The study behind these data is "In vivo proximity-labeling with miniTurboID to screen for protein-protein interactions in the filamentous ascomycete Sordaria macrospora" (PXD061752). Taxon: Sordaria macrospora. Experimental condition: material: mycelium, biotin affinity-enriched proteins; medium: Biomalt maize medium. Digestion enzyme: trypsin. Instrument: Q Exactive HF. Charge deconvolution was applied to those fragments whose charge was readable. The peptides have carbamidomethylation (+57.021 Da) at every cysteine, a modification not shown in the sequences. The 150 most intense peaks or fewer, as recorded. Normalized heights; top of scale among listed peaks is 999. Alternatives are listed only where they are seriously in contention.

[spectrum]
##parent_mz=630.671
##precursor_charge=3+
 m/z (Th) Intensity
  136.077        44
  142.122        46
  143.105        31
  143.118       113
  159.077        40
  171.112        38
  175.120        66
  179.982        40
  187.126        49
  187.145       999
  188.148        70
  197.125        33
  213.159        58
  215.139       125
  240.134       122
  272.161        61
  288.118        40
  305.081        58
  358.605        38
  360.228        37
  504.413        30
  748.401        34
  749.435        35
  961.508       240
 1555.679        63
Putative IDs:
* TIGLSAEKEPDIYNAIR (fairly confident, 90%)
Calculated mass: 1888.9894 Da | Intensity explained: 76% | Backbone bonds with an ion: 5 of 16 | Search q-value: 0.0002 | From protein: Phosphoenolpyruvate carboxykinase (ATP) (SMACR_00695, A0A8S8ZZC0) | Organism: Sordaria macrospora | Measured neutral mass: 1888.991 Da | Order taken from the database: T1-I2, L4-E9, P10-D11, I12-I16
Fragment matches:
ion	m/z
imm Y	136.08
internal IG-CO	143.12
internal SA	159.08
internal IG	171.11
y1	175.12
a2	187.15
a2 isotope	188.15
b2-H2O	197.13
b2	215.14
b3	272.16
internal SAE	288.12
y6	749.44
y8	961.51